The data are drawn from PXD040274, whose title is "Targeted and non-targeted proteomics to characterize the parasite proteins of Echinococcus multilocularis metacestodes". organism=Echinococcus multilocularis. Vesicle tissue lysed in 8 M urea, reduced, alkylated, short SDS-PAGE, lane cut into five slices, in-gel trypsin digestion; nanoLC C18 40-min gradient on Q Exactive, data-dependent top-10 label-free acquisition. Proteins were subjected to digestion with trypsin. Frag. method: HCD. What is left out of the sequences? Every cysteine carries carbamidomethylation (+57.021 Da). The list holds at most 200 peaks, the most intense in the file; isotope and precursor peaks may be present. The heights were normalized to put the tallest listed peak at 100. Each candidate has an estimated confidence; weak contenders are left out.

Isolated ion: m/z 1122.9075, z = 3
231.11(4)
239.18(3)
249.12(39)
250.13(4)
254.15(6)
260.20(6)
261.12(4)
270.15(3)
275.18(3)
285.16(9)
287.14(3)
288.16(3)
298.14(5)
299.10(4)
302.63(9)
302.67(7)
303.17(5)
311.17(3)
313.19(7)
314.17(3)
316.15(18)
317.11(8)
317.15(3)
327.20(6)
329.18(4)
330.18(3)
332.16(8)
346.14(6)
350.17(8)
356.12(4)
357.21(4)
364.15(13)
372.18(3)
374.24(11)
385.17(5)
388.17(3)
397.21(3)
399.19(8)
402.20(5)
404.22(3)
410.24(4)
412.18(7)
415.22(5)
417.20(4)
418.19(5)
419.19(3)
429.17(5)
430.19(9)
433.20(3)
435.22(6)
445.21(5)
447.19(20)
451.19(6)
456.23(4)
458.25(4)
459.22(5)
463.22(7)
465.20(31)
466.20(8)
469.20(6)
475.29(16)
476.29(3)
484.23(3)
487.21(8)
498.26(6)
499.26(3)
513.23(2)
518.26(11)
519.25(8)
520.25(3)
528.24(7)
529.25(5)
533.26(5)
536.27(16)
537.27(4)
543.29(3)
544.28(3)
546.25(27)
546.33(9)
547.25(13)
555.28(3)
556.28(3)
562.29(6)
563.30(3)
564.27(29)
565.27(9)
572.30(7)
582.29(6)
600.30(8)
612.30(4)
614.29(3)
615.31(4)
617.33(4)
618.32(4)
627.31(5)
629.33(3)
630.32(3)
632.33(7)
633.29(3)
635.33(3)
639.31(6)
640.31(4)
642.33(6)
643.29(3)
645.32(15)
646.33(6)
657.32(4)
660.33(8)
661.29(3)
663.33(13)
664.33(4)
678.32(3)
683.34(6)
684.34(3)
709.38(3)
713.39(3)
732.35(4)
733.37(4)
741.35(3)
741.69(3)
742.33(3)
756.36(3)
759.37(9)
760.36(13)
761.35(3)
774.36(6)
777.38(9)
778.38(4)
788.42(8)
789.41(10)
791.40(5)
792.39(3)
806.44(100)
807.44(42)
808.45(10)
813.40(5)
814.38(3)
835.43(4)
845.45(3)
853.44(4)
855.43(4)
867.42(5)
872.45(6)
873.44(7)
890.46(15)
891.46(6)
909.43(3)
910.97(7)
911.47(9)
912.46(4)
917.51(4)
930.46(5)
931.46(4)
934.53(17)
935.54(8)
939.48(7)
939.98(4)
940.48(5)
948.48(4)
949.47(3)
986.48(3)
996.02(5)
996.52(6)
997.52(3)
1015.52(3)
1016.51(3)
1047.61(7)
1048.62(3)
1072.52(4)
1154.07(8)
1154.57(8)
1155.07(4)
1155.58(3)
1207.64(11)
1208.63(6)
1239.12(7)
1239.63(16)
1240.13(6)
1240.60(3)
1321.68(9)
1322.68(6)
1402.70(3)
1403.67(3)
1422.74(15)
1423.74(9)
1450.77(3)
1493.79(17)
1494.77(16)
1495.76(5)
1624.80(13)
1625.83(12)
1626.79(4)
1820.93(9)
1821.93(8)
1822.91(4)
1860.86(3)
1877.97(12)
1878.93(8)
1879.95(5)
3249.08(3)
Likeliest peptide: TFTDVVNIGIGGSDLGPVMATNCLKPYATNLK
Posterior probability: 99%
Mods: only the fixed ones; Backbone bonds with an ion: 24 of 31; Species: Echinococcus multilocularis; Measured neutral mass: 3365.701 Da; Stretches of unproven order: T1-F2, G9-I10, G11-D14, P17-V18, L31-K32
Peak labels: 231.11: b2-H2O, 249.12: b2, 250.13: b2 M+1, 254.15: internal GPV, 260.20: y2, 261.12: internal PY, 285.16: internal NIG, 287.14: internal ATN, 298.14: internal TDV-H2O, 311.17: internal TNL-H2O, 313.19: internal VVN, 314.17: internal DVV, 316.15: internal TDV, 317.11: internal GGSD, 317.15: internal TDV M+1, 327.20: internal VNI, 329.18: internal TNL, 332.16: b3-H2O, 346.14: internal FTD-H2O, 350.17: b3, 357.21: y3-NH3, 364.15: internal FTD, 374.24: y3, 388.17: internal NCL, 415.22: internal TDVV, 433.20: internal PYAT, 447.19: b4-H2O, 463.22: internal FTDV, 465.20: b4, 466.20: b4 M+1, 475.29: y4, 476.29: y4 M+1, 536.27: a5, 537.27: a5 M+1, 546.25: b5-H2O, 546.33: y5, 547.25: internal PYATN, 564.27: b5, 565.27: b5 M+1, 614.29: internal PVMATN, 645.32: b6-H2O, 646.33: b6-H2O M+1, 660.33: internal PYATNL, 663.33: b6, 664.33: b6 M+1, 709.38: y6, 759.37: b7-H2O, 760.36: b7-NH3, 761.35: b7-NH3 M+1, 777.38: b7, 778.38: b7 M+1, 788.42: y7-H2O, 789.41: y7-NH3, 806.44: y7, 807.44: y7 M+1, 808.45: y7 M+2, 853.44: y15-H2O^2+, 872.45: b8-H2O, 873.44: b8-NH3, 890.46: b8, 891.46: b8 M+1, 910.97: y16^2+, 911.47: y16^2+ M+1, 917.51: y8-NH3, 930.46: b9-NH3, 931.46: b9-NH3 M+1, 934.53: y8, 935.54: y8 M+1, 939.48: y17^2+, 939.98: y17^2+ M+1, 940.48: y17^2+ M+2, 996.02: y18^2+, 996.52: y18^2+ M+1, 1047.61: y9, 1048.62: y9 M+1, 1154.07: y22^2+, 1154.57: y22^2+ M+1, 1155.07: y22^2+ M+2, 1155.58: y22^2+ M+3, 1207.64: y10, 1239.12: y24^2+, 1239.63: y24^2+ M+1, 1240.13: y24^2+ M+2, 1321.68: y11, 1322.68: y11 M+1, 1402.70: b27-NH3^2+, 1422.74: y12, 1423.74: y12 M+1, 1493.79: y13, 1624.80: y14, 1625.83: b17-H2O, 1626.79: b17-NH3, 1820.93: y16, 1821.93: y16 M+1, 1877.97: y17